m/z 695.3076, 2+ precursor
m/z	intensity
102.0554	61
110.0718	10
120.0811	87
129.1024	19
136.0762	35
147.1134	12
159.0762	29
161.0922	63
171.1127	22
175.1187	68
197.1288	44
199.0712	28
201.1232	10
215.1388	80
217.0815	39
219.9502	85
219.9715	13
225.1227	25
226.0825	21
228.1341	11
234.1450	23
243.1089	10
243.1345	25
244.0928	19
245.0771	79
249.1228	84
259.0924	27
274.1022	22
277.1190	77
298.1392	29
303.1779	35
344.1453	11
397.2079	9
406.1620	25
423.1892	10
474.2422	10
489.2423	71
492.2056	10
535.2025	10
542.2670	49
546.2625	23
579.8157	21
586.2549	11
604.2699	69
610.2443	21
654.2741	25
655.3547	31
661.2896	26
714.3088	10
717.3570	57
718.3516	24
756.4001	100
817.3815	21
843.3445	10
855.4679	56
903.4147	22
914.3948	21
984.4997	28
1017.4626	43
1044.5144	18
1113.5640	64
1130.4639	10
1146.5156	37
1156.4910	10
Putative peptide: DEVQNGAEASEVAA (0.90)
Modifications: none; Theoretical neutral mass: 1388.6056 Da; Mass error: -3.5 ppm; Explained intensity: 15%; Cleavages seen: 8 of 13; Protein: Anon1A4 (Df31, O16043); Location: 170-183; Taxon: Drosophila melanogaster; Measured neutral mass: 1388.601 Da
Peak identities:
Imm-E	102.0554
y2+	161.0922
a2+	217.0815
b2+	245.0771
b3+	344.1453
b5+	586.2549
b7+	714.3088
b8+	843.3445
b9+	914.3948
b11+	1130.4639
Further peaks fit a co-eluting peptide: FEEEVTITHER (2+, m/z 695.34): y1+ 175.1187, b2+ 277.1190, b3+ 406.1620, b4+ 535.2025, y4+ 542.2670, y5+ 655.3547, y6+ 756.4001, y7+ 855.4679

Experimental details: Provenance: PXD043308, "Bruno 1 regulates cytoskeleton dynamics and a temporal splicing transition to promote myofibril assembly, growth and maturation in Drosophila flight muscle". Sample origin: Drosophila melanogaster. Recorded for this sample: material: flight muscle. Enzyme: trypsin. Instrument = Q Exactive HF; fragmentation = HCD.